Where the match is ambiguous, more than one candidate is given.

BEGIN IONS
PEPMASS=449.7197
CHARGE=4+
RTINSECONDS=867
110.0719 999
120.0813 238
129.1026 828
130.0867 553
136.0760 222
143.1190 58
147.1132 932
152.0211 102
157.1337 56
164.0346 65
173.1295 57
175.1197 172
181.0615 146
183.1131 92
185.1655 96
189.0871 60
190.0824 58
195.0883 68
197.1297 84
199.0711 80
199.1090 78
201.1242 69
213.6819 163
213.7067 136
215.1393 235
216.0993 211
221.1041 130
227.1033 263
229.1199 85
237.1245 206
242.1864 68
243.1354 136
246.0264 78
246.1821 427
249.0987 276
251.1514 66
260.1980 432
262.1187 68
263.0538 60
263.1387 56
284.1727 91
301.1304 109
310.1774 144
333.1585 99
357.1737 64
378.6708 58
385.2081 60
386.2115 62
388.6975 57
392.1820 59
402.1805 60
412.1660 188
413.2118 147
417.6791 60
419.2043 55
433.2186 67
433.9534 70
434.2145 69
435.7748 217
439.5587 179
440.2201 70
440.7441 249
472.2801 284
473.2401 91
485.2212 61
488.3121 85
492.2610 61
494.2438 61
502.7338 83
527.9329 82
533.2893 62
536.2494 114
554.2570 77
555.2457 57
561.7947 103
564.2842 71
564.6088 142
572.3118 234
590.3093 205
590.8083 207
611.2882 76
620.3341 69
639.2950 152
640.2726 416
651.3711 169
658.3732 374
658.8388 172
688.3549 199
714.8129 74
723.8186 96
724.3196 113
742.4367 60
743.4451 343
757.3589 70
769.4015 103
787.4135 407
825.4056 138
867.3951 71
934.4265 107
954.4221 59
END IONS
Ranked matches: {"SQTYHGPSIHSEPEVK": "99%"}
Modified residues: none
Monoisotopic mass: 1794.8537 Da
Backbone bonds with an ion: 9 of 15
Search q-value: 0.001
Protein: Carboxypeptidase A1 (cpa1, Q4VBJ2)
Residues: 271-286
Peak annotations: 147.1132 (y1) | 246.1821 (y2) | 472.2801 (y4) | 688.3549 (y6) | 825.4056 (y7) | 413.2118 (y7(2+)) | 561.7947 (y10(2+)) | 590.3093 (y11(2+)) | 658.8388 (y12(2+)) | 439.5587 (y12(3+)) | 216.0993 (b2) | 129.1026 (y1-18) | 130.0867 (y1-17) | 199.0711 (b2-17) | 954.4221 (b9-17) | 402.1805 (int TYH) | 110.0719 (imm. H) | 136.0760 (imm. Y) | 590.8083 (y11(2+) M+1)

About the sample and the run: In terms of species, the sample is from Danio rerio. GI tract homogenized in 1% SDS with sonication; proteins run ~2 cm into 12% SDS-PAGE, in-gel reduction, alkylation and trypsin digestion; peptides extracted with formic acid/acetonitrile; label-free LC-MS/MS on Q Exactive HF. Conditions of this sample: material: gastrointestinal tract. Cleaved with trypsin. Note that the data were acquired on Q Exactive HF with HCD fragmentation.